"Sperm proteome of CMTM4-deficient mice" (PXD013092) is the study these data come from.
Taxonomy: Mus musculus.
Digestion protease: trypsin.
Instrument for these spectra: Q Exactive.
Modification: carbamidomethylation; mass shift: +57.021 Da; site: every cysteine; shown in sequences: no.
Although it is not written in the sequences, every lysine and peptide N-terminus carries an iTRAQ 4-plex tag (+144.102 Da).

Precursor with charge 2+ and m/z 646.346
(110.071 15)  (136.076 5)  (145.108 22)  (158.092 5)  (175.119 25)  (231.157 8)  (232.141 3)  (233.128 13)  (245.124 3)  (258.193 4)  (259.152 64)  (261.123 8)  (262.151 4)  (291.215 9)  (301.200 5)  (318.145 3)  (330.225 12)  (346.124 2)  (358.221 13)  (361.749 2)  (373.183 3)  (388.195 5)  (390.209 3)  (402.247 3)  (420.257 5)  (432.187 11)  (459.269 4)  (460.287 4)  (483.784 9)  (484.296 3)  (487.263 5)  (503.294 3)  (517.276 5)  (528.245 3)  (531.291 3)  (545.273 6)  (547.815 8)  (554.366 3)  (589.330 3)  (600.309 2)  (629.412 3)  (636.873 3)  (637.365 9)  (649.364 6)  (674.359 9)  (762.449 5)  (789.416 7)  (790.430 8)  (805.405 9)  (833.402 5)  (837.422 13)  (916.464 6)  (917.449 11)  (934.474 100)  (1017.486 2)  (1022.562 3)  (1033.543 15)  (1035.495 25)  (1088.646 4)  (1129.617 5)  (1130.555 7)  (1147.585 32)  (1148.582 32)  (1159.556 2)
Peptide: NVPYGNIQSR - firm
Elemental formula: C53[13C]3H90N17[15N]O17 | Calculated monoisotopic mass: 1290.6802 Da | Intensity explained: 59% | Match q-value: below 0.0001 | Precursor neutral mass: 1290.677 Da
Annotated peaks:
m/z 175.119: y1
m/z 262.151: y2
m/z 390.209: y3
m/z 503.294: y4
m/z 674.359: y6
m/z 837.422: y7
m/z 934.474: y8
m/z 1033.543: y9
m/z 517.276: y9++
m/z 259.152: b1
m/z 358.221: b2
m/z 158.092: y1-NH3
m/z 245.124: y2-NH3
m/z 373.183: y3-NH3
m/z 600.309: y5-NH3
m/z 916.464: y8-H2O
m/z 917.449: y8-NH3
m/z 231.157: a1
m/z 330.225: a2
m/z 233.128: PY-CO internal
m/z 261.123: PY internal
m/z 318.145: PYG internal
m/z 432.187: PYGN internal
m/z 545.273: PYGNI internal
m/z 136.076: imm. Y
m/z 145.108: cleaved tag